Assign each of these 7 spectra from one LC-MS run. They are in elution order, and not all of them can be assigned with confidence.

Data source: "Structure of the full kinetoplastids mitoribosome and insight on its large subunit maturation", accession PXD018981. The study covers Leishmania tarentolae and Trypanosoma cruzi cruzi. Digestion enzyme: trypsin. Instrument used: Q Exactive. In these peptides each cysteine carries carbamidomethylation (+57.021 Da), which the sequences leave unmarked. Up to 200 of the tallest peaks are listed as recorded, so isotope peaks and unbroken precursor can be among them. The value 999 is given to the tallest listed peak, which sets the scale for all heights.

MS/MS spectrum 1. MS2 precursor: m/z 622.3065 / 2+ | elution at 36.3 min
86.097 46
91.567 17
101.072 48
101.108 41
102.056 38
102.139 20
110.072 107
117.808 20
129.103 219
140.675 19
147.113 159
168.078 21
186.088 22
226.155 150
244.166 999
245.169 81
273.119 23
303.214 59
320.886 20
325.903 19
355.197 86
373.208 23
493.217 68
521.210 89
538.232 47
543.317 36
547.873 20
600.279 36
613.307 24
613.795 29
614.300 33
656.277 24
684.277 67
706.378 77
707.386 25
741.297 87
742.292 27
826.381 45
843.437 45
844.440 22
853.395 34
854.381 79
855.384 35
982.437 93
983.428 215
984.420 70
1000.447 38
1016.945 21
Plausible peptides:
  QGSQHYGLEPK (99%)
PTMs: none
Molecular formula: C54H82N16O18
Theoretical neutral mass: 1242.5993 Da
Explained intensity: 87%
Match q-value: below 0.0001
Matched peaks: 244.166 is y2; 129.103 is y1-H2O; 983.428 is b9-NH3; 147.113 is y1; 226.155 is y2-H2O; 110.072 is imm. H; 982.437 is b9-H2O; 521.210 is b5-NH3; 741.297 is b7-NH3; 355.197 is y3-H2O; 245.169 is y2 M+1; 854.381 is b8-NH3; 706.378 is y6; 684.277 is b6-NH3; 101.072 is a1; 538.232 is b5; 86.097 is imm. L/I; 843.437 is y7; 101.108 is imm. K; 102.056 is imm. E; 1000.447 is b9; 543.317 is y5; 855.384 is b8-NH3 M+1; 853.395 is b8-H2O; 614.300 is precursor-NH3²⁺ M+1; 613.795 is precursor-NH3²⁺; 707.386 is y6 M+1; 613.307 is precursor-H2O²⁺; 273.119 is b3; 373.208 is y3; 844.440 is y7 M+1; 186.088 is b2; 168.078 is b2-H2O

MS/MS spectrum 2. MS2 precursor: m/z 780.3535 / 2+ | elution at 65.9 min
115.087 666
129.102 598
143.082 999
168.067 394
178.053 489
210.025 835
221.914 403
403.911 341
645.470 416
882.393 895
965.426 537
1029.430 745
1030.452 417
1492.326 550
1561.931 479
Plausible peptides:
  AASSTIM(ox)DEYVNSR (60%)
Matched peaks: 143.082 is b2; 882.393 is y7; 1029.430 is y8; 115.087 is a2; 965.426 is y8-CH4SO

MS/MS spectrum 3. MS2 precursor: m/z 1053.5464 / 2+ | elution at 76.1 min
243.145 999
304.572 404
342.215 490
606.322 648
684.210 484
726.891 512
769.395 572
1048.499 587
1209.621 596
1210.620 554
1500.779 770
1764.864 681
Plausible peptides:
  NKVTYYKGEGSFVSANTIK (90%)
PTMs: none
Molecular formula: C95H148N24O30
Theoretical neutral mass: 2105.0793 Da
Explained intensity: 73%
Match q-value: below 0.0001
Matched peaks: 243.145 is b2; 1500.779 is y14; 1764.864 is y16; 606.322 is b5; 1209.621 is y12; 769.395 is b6; 1210.620 is y12 M+1; 342.215 is b3

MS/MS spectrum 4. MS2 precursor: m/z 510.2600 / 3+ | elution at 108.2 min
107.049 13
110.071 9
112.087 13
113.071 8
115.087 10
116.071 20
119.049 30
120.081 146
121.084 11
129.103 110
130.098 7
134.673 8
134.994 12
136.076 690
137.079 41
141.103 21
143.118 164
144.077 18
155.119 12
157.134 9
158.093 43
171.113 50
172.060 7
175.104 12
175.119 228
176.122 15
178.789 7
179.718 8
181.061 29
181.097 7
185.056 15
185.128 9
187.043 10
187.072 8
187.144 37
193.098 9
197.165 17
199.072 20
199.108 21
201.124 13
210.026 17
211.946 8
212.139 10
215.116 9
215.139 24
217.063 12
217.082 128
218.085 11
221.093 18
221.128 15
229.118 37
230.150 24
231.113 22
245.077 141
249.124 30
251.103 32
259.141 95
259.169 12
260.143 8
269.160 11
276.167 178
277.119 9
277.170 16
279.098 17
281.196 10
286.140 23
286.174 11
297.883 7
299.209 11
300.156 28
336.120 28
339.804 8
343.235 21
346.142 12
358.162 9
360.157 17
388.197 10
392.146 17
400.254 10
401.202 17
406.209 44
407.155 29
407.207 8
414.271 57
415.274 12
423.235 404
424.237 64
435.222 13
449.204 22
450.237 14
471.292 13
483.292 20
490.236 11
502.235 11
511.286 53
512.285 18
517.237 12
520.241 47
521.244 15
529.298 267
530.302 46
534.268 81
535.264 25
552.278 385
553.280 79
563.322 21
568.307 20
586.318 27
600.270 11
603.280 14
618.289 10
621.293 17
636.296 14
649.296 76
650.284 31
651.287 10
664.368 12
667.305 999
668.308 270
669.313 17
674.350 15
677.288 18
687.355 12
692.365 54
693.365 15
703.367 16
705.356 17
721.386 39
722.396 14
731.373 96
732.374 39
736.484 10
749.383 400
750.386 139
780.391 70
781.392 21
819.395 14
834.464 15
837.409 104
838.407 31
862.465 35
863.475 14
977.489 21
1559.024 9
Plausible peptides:
  KTLADYGIDEFTR (99%)
PTMs: none
Molecular formula: C68H105N17O23
Theoretical neutral mass: 1527.7569 Da
Explained intensity: 86%
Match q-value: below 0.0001
Matched peaks: 667.305 is y5; 136.076 is imm. Y; 423.235 is y3; 749.383 is b7; 552.278 is y4; 668.308 is y5 M+1; 529.298 is b5; 175.119 is y1; 276.167 is y2; 143.118 is internal GI-CO; 120.081 is imm. F; 245.077 is internal DE; 750.386 is b7 M+1; 217.082 is internal DE-CO; 837.409 is y7; 731.373 is b7-H2O; 259.141 is y2-NH3; 534.268 is y4-H2O; 553.280 is y4 M+1; 649.296 is y5-H2O; 780.391 is y6; 424.237 is y3 M+1; 414.271 is b4; 692.365 is b6; 171.113 is internal GI; 530.302 is b5 M+1; 406.209 is y3-NH3; 158.093 is y1-NH3; 137.079 is imm. Y M+1; 732.374 is b7-H2O M+1; 721.386 is a7; 229.118 is internal ID; 187.144 is internal TL-CO; 862.465 is b8; 251.103 is internal DY-CO; 838.407 is y7 M+1; 650.284 is y5-NH3; 249.124 is internal FT; 407.155 is internal ADYG; 300.156 is internal LAD; 336.120 is internal DYG; 230.150 is b2; 215.139 is internal TL; 286.140 is internal GID; 449.204 is internal DYGI; 231.113 is internal FT-H2O; 781.392 is y6 M+1; 343.235 is b3; 977.489 is b9; 221.093 is internal YG; 669.313 is y5 M+2; 279.098 is internal DY; 401.202 is internal TLAD; 392.146 is internal DEF; 277.170 is y2 M+1; 693.365 is b6 M+1; 674.350 is b6-H2O; 221.128 is internal FT-CO; 176.122 is y1 M+1; 863.475 is b8 M+1; 819.395 is y7-H2O; 722.396 is a7 M+1; 112.087 is imm. R-NH3; 201.124 is internal ID-CO; 415.274 is b4 M+1; 664.368 is a6; 218.085 is internal DE-CO M+1; 121.084 is imm. F M+1; 286.174 is internal TLA; 651.287 is y5-NH3 M+1; 212.139 is b2-H2O; 157.134 is internal LA-CO; 185.128 is internal LA; 358.162 is internal IDE; 193.098 is internal YG-CO; 277.119 is internal EF; 260.143 is y2-NH3 M+1; 187.072 is internal AD

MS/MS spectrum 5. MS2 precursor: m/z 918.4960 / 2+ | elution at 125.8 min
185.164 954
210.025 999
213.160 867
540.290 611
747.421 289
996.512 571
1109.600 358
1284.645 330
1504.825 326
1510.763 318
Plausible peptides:
  LVLDGTQLVELDHIDR (90%)
PTMs: none
Molecular formula: C80H134N22O27
Theoretical neutral mass: 1834.9789 Da
Explained intensity: 65%
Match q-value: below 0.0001
Matched peaks: 185.164 is a2; 213.160 is b2; 540.290 is y4; 996.512 is y8; 1109.600 is y9; 1510.763 is y13

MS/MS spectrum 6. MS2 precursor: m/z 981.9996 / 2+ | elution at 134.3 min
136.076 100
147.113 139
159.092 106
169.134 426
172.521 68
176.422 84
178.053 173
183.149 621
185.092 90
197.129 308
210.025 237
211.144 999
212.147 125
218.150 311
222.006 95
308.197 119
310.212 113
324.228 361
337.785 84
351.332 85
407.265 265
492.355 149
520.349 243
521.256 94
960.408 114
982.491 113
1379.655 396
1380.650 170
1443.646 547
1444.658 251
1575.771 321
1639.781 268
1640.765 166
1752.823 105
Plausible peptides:
  IPLPVPSIWM(ox)YESTDAK (90%)
PTMs: oxidation on M10
Molecular formula: C91H139N19O27S
Theoretical neutral mass: 1961.9809 Da
Explained intensity: 83%
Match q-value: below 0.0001
Matched peaks: 211.144 is b2; 183.149 is a2; 1443.646 is y12; 169.134 is internal PV-CO; 1379.655 is y12-CH4SO; 324.228 is b3; 1575.771 is y14-CH4SO; 218.150 is y2; 197.129 is internal PV; 1639.781 is y14; 407.265 is internal PLPV; 1444.658 is y12 M+1; 520.349 is b5; 1380.650 is y12-CH4SO M+1; 492.355 is a5; 147.113 is y1; 212.147 is b2 M+1; 308.197 is internal PLP; 310.212 is internal LPV; 159.092 is imm. W; 136.076 is imm. Y; 521.256 is y5; 185.092 is internal PS

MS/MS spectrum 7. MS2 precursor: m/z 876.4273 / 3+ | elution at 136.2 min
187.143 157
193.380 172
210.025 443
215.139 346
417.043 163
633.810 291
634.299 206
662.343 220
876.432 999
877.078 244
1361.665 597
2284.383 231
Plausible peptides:
  LTYDQLDQLRDWMMRETISGR (60%)
Matched peaks: 876.432 is precursor³⁺; 1361.665 is b11; 215.139 is b2; 633.810 is y10²⁺; 662.343 is y6; 187.143 is a2